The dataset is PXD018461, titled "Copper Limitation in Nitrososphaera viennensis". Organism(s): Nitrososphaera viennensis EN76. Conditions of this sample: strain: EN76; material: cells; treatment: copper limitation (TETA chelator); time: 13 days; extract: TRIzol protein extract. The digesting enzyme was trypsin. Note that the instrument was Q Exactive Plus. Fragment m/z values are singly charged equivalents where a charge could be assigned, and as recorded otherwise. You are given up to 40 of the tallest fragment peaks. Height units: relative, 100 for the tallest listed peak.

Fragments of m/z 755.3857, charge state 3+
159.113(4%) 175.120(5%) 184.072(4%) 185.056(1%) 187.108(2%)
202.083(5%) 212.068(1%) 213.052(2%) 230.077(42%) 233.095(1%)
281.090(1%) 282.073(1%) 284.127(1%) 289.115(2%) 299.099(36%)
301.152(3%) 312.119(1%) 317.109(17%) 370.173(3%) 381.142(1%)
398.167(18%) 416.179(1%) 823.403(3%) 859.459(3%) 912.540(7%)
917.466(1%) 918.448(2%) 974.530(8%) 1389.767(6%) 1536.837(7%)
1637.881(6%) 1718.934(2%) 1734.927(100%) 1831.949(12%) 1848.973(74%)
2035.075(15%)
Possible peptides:
* NDSVNPTFSFKDRPAGVAVSR, 90%
Modified residues: none
Formula: C98H154N30O32
Theoretical neutral mass: 2263.1345 Da
Precursor mass error: +0.3 ppm
Taxon: Nitrososphaera viennensis
Peak labels: 175.120 (y1), 912.540 (y9), 1389.767 (y13), 1536.837 (y14), 1637.881 (y15), 1734.927 (y16), 1848.973 (y17), 974.530 (y18++), 2035.075 (y19), 230.077 (b2), 317.109 (b3), 416.179 (b4), 859.459 (y16-NH3++), 1831.949 (y17-NH3), 212.068 (b2-H2O), 213.052 (b2-NH3), 299.099 (b3-H2O), 398.167 (b4-H2O), 202.083 (a2), 289.115 (a3), 159.113 (int(SV-CO)), 187.108 (int(SV)), 301.152 (int(SVN))